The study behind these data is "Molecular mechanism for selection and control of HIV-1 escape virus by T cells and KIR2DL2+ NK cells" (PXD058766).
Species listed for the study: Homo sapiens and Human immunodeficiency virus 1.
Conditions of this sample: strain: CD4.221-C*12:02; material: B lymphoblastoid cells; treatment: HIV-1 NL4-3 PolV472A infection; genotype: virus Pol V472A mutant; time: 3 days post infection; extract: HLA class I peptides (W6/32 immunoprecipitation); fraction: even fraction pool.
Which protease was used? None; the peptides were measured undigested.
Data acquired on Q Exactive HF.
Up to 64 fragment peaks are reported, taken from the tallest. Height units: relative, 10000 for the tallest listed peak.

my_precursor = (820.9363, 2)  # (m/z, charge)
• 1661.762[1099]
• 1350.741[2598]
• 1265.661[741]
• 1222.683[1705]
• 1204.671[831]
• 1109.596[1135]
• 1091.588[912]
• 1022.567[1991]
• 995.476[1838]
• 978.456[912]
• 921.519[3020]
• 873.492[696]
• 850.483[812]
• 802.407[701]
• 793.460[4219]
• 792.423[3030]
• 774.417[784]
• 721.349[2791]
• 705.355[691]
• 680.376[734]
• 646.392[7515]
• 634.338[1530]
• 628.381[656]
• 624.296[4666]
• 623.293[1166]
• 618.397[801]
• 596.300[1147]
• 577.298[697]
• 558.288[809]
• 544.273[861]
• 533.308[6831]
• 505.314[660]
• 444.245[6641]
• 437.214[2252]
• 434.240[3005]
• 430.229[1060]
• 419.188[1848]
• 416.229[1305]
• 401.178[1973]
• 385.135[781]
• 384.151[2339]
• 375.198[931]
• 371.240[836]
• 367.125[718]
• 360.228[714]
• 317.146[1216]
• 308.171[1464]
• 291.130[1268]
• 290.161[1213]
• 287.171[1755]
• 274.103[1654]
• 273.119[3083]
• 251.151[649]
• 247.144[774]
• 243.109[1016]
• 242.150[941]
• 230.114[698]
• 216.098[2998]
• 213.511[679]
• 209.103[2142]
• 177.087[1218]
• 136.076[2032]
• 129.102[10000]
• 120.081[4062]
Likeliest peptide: TGKFVIFGATSLQNTG
Reliability: 0.99
Competing matches: none found
Formula: C74H117N19O23 | Precursor error: +0.7 ppm | Explained intensity: 56% | Bonds covered: 12 of 15 | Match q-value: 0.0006 | From protein: Sodium-coupled neutral amino acid symporter 1 (SLC38A1, Q9H2H9) | Protein's organism: Homo sapiens | Residues the ladder does not order: T1-K3, T15-G16
Peak annotations:
120.081	imm. F
177.087	y2+
216.098	int(NT)
230.114	int(GAT)
242.150	int(LQ)
243.109	int(QN)
247.144	int(FV)
273.119	y3-H2O+
274.103	y3-NH3+
287.171	b3+
291.130	y3+
317.146	int(GATS)
360.228	int(FVI)
401.178	y4-H2O+
416.229	b4-H2O+
419.188	y4+
430.229	int(TSLQ)
434.240	b4+
505.314	a5+
533.308	b5+
618.397	a6+
628.381	b6-H2O+
646.392	b6+
774.417	b15-H2O++
793.460	b7+
850.483	b8+
921.519	b9+
978.456	y10-NH3+
995.476	y10+
1022.567	b10+
1091.588	b11-H2O+
1109.596	b11+
1204.671	b12-H2O+
1222.683	b12+
1350.741	b13+